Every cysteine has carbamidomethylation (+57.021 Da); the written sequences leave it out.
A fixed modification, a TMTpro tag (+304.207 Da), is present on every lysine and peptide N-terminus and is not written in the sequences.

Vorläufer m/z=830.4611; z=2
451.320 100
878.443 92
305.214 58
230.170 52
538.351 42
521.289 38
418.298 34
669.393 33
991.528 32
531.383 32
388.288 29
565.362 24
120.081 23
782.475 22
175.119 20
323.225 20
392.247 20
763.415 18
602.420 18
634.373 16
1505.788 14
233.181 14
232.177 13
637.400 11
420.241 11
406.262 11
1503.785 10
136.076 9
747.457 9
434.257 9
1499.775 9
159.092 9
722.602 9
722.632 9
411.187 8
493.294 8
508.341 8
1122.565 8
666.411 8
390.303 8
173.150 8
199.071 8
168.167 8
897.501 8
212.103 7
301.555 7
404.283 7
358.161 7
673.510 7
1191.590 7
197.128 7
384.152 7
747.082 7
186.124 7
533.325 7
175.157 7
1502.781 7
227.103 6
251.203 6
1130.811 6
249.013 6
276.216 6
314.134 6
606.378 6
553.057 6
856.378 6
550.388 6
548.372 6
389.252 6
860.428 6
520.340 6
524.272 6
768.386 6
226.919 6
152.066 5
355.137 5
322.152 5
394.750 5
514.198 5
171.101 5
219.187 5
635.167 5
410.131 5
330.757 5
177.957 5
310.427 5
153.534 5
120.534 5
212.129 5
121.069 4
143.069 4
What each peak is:
451.32	y1
878.44	b5
305.21	whole tag
538.35	y2
521.29	b2
669.39	y3
991.53	b6
782.48	y4
392.25	b1
763.42	b4
634.37	b3
493.29	a2
1122.57	b7
897.50	y5
358.16	LED internal
1191.59	b8-H2O
606.38	a3
860.43	b5-H2O
520.34	y2-H2O
Call: SELEDIMSK (0.99)
Modified residues: only the fixed ones
Chemical formula: C59[13C]14H124N12[15N]4O24S
Error: +1.8 ppm
Matched intensity: 43%
Bonds covered: 8 of 8
Neutral mass: 1658.908 Da
Residues whose order the peaks leave open: none

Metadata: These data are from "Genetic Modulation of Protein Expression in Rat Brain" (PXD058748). Derived from Rattus norvegicus. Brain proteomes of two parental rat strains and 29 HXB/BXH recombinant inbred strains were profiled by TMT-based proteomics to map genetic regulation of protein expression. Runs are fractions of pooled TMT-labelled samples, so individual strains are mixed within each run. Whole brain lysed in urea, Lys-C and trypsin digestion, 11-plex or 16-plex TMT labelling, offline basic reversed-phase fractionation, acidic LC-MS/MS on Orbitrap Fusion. Sample details: material: whole brain. Digest: trypsin. The spectra come from Orbitrap Fusion, and fragmentation was by HCD.